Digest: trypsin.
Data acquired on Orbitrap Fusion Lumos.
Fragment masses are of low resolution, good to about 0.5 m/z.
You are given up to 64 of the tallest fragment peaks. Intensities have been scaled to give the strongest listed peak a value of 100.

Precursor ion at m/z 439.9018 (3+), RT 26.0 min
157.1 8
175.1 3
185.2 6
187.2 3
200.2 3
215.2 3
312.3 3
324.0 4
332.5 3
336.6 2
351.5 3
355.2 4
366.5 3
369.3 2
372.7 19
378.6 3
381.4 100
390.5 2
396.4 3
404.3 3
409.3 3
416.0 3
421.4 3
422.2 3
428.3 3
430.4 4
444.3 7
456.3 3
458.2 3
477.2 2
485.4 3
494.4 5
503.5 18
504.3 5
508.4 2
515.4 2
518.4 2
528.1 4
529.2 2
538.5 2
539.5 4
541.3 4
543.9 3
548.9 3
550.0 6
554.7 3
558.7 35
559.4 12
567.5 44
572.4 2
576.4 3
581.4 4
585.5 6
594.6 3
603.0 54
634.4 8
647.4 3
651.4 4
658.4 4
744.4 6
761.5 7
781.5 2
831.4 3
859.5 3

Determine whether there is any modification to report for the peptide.
Negative.

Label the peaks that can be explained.
m/z 175.1: y1+
m/z 185.2: b2+
m/z 381.4: y6++
m/z 430.4: y3+
m/z 503.5: y8++
m/z 559.4: y4-H2O+
m/z 567.5: y9++
m/z 603.0: y10++
m/z 761.5: y6+

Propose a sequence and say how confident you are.
LAQEDPSFRVR [secure, 99%]

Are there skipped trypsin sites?
The count is 1, after R9.

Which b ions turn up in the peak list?
b2.